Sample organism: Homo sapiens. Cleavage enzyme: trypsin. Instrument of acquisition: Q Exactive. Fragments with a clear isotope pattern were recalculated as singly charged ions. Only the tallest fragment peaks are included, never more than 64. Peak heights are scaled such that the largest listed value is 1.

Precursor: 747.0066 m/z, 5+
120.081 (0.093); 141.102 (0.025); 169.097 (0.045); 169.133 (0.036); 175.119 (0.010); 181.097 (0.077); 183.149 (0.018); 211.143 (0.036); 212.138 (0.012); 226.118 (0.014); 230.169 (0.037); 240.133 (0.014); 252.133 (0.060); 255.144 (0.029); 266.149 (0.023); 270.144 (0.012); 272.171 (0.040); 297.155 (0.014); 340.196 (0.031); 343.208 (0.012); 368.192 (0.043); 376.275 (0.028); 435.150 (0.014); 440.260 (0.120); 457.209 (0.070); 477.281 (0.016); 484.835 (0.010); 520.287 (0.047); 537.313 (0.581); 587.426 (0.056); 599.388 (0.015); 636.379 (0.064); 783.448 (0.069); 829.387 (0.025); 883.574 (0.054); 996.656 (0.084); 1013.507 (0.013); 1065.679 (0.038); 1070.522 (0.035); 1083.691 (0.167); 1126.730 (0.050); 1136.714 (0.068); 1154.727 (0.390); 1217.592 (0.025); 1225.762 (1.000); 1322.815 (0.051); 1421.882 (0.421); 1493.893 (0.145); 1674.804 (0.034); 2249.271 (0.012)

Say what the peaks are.
y_1 175.119 | y_2 272.171 | y_3 343.208 | y_4 440.260 | y_5 537.313 | y_6 636.379 | y_7 783.448 | y_9 1013.507 | y_10 1070.522 | y_11 1217.592 | b_1 587.426 | b_5 883.574 | b_6 996.656 | b_7 1083.691 | b_8 1154.727 | b_9 1225.762 | b_10 1322.815 | b_11 1421.882 | y_2-NH3 255.144 | y_5-NH3 520.287 | b_7-H2O 1065.679 | b_8-H2O 1136.714 | a_8 1126.730 | int PA-CO 141.102 | int PA 169.097 | int PL-CO 183.149 | int PL 211.143 | int GAP 226.118 | int PAA 240.133 | int PTA-H2O 252.133 | int PPA 266.149 | int PTA 270.144 | int PAAG 297.155 | int PAAGA 368.192 | int DFGN(deam) 435.150 | int PLMD 457.209 | imm. F 120.081 | whole tag 230.169

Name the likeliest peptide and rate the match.
1) (tmt)-K(tmt)PAAGLSAAPVPTAPAAGAPLMDFGN(deam)DFVPPAPR (high, 95%)

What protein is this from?
Reticulon-4 (RTN4, Q9NQC3), residues 58 to 91.

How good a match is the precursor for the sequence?
Referenced to the computed m/z of 747.0064, the error is +0.2 ppm.

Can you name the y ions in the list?
y1, y2, y3, y4, y5, y6, y7, y9, y10 and y11.